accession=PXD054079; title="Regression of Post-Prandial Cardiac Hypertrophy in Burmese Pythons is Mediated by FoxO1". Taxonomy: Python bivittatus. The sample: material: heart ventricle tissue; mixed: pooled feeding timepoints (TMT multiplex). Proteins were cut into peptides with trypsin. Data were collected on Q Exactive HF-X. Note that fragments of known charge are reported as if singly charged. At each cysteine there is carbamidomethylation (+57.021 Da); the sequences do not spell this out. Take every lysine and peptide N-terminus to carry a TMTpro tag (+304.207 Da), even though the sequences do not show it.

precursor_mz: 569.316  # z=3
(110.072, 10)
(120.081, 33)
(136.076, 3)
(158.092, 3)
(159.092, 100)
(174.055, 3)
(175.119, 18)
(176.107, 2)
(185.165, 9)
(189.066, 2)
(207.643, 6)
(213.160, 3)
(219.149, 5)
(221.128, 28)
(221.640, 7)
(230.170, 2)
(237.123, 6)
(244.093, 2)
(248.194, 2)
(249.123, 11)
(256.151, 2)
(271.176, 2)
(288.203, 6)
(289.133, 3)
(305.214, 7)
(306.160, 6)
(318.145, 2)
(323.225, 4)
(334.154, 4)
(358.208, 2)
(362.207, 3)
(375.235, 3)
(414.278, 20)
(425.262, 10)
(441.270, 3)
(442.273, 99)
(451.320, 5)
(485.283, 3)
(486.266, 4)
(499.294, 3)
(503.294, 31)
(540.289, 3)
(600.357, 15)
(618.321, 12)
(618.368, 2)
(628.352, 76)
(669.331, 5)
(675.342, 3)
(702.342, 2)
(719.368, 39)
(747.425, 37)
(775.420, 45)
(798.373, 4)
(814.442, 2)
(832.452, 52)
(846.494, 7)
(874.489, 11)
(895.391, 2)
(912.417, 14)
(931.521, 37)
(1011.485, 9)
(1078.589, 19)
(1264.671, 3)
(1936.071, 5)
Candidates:
* HWFVLTDQSLR, 99%
Formula: C73[13C]7H121N19[15N]2O20 | Intensity explained: 83% | Backbone bonds with an ion: 10 of 10 | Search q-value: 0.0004 | Source protein: Myosin phosphatase Rho-interacting protein isoform X1 (MPRIP, A0A9F5IQG0) | Residues: 501-511 | Neutral mass: 1704.926 Da | Order taken from the database: none
What each peak is:
175.119 → y1 +R
288.203 → y2 +L
375.235 → y3 +S
503.294 → y4 +Q
618.321 → y5 +D
719.368 → y6 +T
832.452 → y7 +L
931.521 → y8 +V
1078.589 → y9 +F
1264.671 → y10 +W
442.273 → b1 +H
221.640 → b1 2+
628.352 → b2 +W
775.420 → b3 +F
874.489 → b4 +V
158.092 → y1-NH3
271.176 → y2-NH3
358.208 → y3-NH3
485.283 → y4-H2O
486.266 → y4-NH3
702.342 → y6-NH3
814.442 → y7-H2O
414.278 → a1
600.357 → a2
747.425 → a3
846.494 → a4
185.165 → int. VL-CO
213.160 → int. VL
244.093 → int. DQ
306.160 → int. WF-CO
334.154 → int. WF
110.072 → Imm-H
120.081 → Imm-F
159.092 → Imm-W
305.214 → cleaved tag